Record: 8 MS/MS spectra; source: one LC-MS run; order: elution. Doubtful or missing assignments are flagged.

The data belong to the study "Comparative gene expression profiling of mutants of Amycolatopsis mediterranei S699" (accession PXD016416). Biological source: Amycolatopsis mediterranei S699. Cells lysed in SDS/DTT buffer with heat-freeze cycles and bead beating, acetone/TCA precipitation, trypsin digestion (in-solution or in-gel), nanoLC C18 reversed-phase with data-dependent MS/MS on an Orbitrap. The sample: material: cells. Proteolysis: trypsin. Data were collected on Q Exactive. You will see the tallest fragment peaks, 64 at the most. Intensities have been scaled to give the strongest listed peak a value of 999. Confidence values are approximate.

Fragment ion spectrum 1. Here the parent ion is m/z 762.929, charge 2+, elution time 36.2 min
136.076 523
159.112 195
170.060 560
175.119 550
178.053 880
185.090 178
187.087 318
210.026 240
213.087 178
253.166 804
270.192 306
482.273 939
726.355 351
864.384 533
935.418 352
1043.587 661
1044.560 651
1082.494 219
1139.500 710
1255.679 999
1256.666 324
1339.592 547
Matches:
* LRPDAQVVALGTER [0.60]
* something else [0.40]
Matched peaks: 175.12: y1 | 253.17: b2-NH3 | 270.19: b2 | 482.27: b4 | 1043.59: y10 | 1255.68: y12

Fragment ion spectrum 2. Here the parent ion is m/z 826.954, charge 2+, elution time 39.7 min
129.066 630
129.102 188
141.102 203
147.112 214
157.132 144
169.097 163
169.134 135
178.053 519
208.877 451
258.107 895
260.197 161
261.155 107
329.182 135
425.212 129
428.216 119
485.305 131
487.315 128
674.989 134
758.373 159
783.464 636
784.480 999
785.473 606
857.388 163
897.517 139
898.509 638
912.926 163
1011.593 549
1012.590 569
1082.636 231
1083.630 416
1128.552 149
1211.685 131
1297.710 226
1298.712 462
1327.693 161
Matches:
* GAEVSQALNPAQQVIK [0.90]
Explained intensity: 27%
Stretches of unproven order: G1-A2, V4-L8, P10-V14
Matched peaks: 129.07: b2 | 129.10: y1-H2O | 147.11: y1 | 258.11: b3 | 260.20: y2 | 425.21: internal PAQQ | 783.46: y7 | 897.52: y8

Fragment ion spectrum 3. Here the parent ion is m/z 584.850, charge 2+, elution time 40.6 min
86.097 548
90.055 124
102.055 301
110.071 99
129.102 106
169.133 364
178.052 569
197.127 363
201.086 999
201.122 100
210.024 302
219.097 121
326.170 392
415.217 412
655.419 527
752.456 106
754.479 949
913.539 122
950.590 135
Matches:
* KTVNIVVPVEA [0.90]
Explained intensity: 80%
Stretches of unproven order: K1-V6, P8-V9
Matched peaks: 86.10: L/I immonium | 90.06: y1 | 102.06: E immonium | 169.13: internal VP-CO | 197.13: internal VP | 201.09: y2-H2O | 201.12: internal TV | 219.10: y2 | 326.17: internal PVE | 415.22: y4 | 655.42: b6 | 754.48: b7 | 950.59: b9

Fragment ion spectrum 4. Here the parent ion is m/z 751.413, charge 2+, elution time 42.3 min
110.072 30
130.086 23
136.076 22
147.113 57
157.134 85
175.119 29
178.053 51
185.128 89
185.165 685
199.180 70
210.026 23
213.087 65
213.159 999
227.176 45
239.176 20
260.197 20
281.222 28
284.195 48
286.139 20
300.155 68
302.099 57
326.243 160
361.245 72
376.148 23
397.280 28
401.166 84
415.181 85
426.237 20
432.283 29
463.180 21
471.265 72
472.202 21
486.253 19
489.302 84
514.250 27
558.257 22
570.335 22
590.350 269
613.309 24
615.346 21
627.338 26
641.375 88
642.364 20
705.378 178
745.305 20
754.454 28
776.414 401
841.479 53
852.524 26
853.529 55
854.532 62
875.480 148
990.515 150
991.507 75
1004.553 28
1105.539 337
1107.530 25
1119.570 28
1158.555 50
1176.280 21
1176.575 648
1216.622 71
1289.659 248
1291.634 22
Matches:
* VLIADDVADTGATLK [0.99]
Explained intensity: 81%
Stretches of unproven order: V1-L2
Matched peaks: 130.09: y1-NH3 | 147.11: y1 | 157.13: internal IA-CO | 185.13: internal IA | 185.17: a2 | 199.18: internal LI-CO | 213.16: b2 | 227.18: internal LI | 260.20: y2 | 286.14: internal DVA | 300.16: internal IAD | 302.10: internal ADD | 326.24: b3 | 361.25: y3 | 397.28: b4 | 401.17: internal ADDV | 415.18: internal IADD | 432.28: y4 | 489.30: y5 | 590.35: y6 | 627.34: b6 | 705.38: y7 | 776.41: y8 | 875.48: y9 | 990.52: y10 | 1105.54: y11 | 1158.56: y12-H2O | 1176.58: y12 | 1289.66: y13

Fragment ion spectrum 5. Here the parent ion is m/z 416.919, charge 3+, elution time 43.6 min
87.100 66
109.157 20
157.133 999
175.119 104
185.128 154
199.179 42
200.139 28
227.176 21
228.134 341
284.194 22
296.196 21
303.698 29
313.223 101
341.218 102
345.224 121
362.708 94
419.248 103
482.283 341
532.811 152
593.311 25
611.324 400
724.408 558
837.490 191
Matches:
* AIGGLLLEHGLR [0.99]
Explained intensity: 93%
Stretches of unproven order: A1-I2, G3-L5, G10-L11
Matched peaks: 157.13: a2 | 175.12: y1 | 185.13: b2 | 199.18: internal LL-CO | 227.18: internal LL | 228.13: internal IGG | 284.19: internal GLL | 341.22: internal IGGL | 345.22: y3 | 362.71: y6++ | 419.25: y7++ | 482.28: y4 | 532.81: y10++ | 593.31: y5-H2O | 611.32: y5 | 724.41: y6 | 837.49: y7

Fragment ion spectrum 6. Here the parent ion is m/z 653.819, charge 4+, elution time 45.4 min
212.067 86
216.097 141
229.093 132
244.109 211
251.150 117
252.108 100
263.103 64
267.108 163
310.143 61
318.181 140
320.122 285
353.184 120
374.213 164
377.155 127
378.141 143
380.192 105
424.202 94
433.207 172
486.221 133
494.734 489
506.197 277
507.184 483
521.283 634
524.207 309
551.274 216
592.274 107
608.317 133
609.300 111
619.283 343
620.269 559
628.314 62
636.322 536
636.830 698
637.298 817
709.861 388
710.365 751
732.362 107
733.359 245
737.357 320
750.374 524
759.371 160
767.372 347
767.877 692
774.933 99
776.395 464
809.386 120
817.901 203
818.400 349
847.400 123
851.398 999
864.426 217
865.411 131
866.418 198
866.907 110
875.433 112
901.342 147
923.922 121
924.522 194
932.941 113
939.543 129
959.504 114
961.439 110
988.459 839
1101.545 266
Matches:
* QEHELINNTDFGLLHNTDFAQR [0.99]
Explained intensity: 69%
Stretches of unproven order: Q1-E4, F11-L13, T17-D18, A20-R22
Matched peaks: 216.10: internal NT | 229.09: internal NN | 251.15: internal LH | 252.11: internal HN | 263.10: internal DF | 267.11: internal EH | 310.14: b5-H2O++ | 318.18: internal FGL | 320.12: internal DFG | 374.21: y3 | 377.16: b3-H2O | 378.14: b3-NH3 | 380.19: internal HEL | 424.20: b7-NH3++ | 433.21: internal DFGL | 486.22: y8-NH3++ | 494.73: y8++ | 506.20: b4-H2O | 507.18: b4-NH3 | 521.28: y4 | 524.21: b4 | 551.27: y9++ | 609.30: a5 | 619.28: b5-H2O | 620.27: b5-NH3 | 637.30: b5 | 709.86: y12++ | 732.36: b6-H2O | 733.36: b6-NH3 | 737.36: y6 | 750.37: b6 | 767.37: y13++ | 809.39: y14-NH3++ | 817.90: y14++ | 818.40: y14++ isotope | 847.40: b7-NH3 | 851.40: y7 | 864.43: b7 | 866.42: y15-NH3++ | 961.44: b8-NH3 | 988.46: y8 | 1101.55: y9

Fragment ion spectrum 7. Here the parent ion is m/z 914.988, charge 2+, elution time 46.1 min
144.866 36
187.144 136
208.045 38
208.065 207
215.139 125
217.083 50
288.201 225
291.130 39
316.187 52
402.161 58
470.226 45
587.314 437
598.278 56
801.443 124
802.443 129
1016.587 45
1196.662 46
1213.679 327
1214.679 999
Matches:
* TLTDGQPTTLTIPSDLR [0.90]
Explained intensity: 53%
Stretches of unproven order: T1-L2, D4-Q6, P7-L10, T11-I12, P13-D15, L16-R17
Matched peaks: 187.14: a2 | 215.14: b2 | 217.08: internal TD | 288.20: y2 | 316.19: b3 | 402.16: internal TDGQ | 470.23: b5-H2O | 587.31: y5 | 598.28: b6-H2O | 801.44: y7 | 1196.66: y11-NH3 | 1213.68: y11

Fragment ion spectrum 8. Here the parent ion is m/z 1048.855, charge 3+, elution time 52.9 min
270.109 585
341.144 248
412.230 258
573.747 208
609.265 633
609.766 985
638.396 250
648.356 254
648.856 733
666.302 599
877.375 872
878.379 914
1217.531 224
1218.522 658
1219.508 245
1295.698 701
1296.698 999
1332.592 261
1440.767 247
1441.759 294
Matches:
* FTQHEYAPGDALVEFGSPADQVFLLAHGK [0.60]
* something else [0.40]
Matched peaks: 270.11: internal PGD | 341.14: internal APGD | 412.23: y4 | 573.75: b10++ | 609.27: b11++ | 638.40: y6 | 648.36: y12++ | 877.38: b7 | 878.38: b7 isotope | 1217.53: b11 | 1295.70: y12 | 1296.70: y12 isotope